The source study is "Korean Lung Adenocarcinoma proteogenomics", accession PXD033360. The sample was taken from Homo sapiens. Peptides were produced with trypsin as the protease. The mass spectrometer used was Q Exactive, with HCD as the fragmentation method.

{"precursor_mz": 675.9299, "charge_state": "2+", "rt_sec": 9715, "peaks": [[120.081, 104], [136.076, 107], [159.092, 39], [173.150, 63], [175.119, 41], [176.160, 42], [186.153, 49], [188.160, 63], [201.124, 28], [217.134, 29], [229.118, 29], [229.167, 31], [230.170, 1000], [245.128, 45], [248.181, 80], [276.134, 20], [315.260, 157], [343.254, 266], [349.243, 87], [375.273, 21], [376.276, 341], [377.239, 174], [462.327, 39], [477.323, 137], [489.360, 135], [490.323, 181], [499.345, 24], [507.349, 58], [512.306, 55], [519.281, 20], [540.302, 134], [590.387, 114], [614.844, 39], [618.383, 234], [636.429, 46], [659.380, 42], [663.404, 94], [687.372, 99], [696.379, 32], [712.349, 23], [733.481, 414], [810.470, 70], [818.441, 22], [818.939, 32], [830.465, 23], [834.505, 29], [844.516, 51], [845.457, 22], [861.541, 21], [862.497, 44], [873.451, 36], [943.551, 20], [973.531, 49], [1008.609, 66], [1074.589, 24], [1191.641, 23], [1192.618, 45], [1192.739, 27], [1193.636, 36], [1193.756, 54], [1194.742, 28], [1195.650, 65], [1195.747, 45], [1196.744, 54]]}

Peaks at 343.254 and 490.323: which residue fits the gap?
Taking the difference yields 147.069, in agreement with phenylalanine (F), residue mass 147.068.

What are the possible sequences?
1) [TMT6plex]-IFQPFLK[TMT6plex]: very likely, 90%
2) [TMT6plex]-LFQPFLK[TMT6plex]: long shot, 10%

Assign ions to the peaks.
230.17 (cleaved tag), 733.48 (y4), 376.28 (y1), 343.25 (b1), 618.38 (b3), 490.32 (b2), 315.26 (a1), 489.36 (y2), 590.39 (a3), 120.08 (imm. F), 1008.61 (y6), 844.52 (y5-NH3), 636.43 (y3), 862.50 (b5), 462.33 (a2), 834.51 (a5), 861.54 (y5)

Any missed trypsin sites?
Missed cleavages: none.

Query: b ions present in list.
b1, b2, b3 and b5.

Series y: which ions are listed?
y1, y2, y3, y4, y5 and y6.